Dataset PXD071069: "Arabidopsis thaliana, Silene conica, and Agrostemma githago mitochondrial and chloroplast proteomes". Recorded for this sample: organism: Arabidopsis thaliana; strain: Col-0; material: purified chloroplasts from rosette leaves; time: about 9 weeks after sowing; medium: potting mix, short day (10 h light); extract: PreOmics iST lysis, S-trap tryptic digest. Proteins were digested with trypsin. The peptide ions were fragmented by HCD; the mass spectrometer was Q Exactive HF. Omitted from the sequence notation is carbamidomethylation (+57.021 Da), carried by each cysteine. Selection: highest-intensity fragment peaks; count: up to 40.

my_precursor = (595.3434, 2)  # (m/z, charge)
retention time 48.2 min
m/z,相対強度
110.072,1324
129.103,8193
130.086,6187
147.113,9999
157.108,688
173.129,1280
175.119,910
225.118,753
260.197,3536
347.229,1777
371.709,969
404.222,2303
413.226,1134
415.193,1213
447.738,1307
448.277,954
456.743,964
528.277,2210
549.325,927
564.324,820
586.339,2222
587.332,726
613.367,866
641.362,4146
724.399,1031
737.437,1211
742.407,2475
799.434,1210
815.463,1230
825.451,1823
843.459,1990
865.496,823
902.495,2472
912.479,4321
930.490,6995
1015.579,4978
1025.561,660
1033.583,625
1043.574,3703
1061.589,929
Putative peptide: REEILTTSLK
Certainty: 99%
Chemical formula: C51H92N14O18 | Error: +0.7 ppm | Cleavages seen: 8 of 9 | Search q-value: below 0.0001 | Observed mass: 1188.672 Da | Residues the ladder does not order: none
What each peak is:
y1-H2O: 129.103
y1-NH3: 130.086
y1: 147.113
y2: 260.197
y3: 347.229
b6^2: 371.709
b7-H2O^2: 413.226
b3: 415.193
y4: 448.277
b8-H2O^2: 456.743
b4: 528.277
y5: 549.325
precursor-H2O^2: 586.339
a5: 613.367
b5: 641.362
b6-H2O: 724.399
b6: 742.407
a7: 815.463
b7-H2O: 825.451
b7: 843.459
a8: 902.495
b8-H2O: 912.479
b8: 930.490
a9: 1015.579
b9-H2O: 1025.561
y9: 1033.583
b9: 1043.574